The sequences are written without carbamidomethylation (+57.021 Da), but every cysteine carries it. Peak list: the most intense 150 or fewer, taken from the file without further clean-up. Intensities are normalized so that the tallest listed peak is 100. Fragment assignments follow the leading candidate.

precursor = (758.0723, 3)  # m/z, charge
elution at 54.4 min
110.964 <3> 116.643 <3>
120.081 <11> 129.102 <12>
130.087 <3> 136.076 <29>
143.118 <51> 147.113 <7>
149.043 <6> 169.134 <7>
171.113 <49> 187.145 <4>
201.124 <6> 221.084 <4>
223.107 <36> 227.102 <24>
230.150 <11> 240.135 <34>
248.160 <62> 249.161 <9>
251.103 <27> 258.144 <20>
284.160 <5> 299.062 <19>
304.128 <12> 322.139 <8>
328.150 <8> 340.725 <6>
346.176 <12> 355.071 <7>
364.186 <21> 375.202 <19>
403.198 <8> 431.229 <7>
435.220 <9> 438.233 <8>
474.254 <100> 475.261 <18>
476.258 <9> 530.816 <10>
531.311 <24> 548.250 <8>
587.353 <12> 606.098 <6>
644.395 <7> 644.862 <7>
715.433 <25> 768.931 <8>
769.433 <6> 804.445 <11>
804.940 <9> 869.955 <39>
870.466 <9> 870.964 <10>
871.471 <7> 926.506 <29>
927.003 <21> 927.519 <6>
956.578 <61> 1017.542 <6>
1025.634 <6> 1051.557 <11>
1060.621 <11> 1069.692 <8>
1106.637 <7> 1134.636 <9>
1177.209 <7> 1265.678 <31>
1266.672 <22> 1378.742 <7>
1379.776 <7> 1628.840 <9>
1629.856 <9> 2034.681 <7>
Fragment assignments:
147.113 → y1 +K
248.160 → y2 +T
474.254 → y4 +PE
1060.621 → y9
530.816 → y9^2
644.862 → y11^2 +LD
768.931 → y13^2 +FT
804.445 → y14^2 +A
869.955 → y15^2 +M
926.506 → y16^2 +I
1051.557 → y18^2 +SY
171.113 → b2 +VA
258.144 → b3 +S
129.102 → y1-H2O
130.087 → y1-NH3
240.135 → b3-H2O
403.198 → b4-H2O
143.118 → a2
230.150 → a3
223.107 → SY-CO internal
227.102 → PE internal
251.103 → SY internal
304.128 → ASY-H2O internal
322.139 → ASY internal
328.150 → PET internal
346.176 → SYI-H2O internal
364.186 → SYI internal
120.081 → imm. F
136.076 → imm. Y
249.161 → y2 iso1
475.261 → y4 iso1
769.433 → y13^2 iso1
804.940 → y14^2 iso1
927.003 → y16^2 iso1
Best match: VASYIMAFTLDGRFLLPETK (firm)
Molecular formula: C106H166N24O29S | Calculated monoisotopic mass: 2271.1973 Da | Intensity explained: 63% | Cleavages seen: 11 of 19 | Protein: Soluble calcium-activated nucleotidase 1 (CANT1, Q8WVQ1) | Protein positions: 370-389 | Organism: Homo sapiens | Order taken from the database: V1-A2, F8-T9, L10-D11, G12-L16, P17-E18

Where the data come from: This sample is of Homo sapiens origin. Peptides were produced with trypsin as the protease. MS/MS fragmentation: HCD.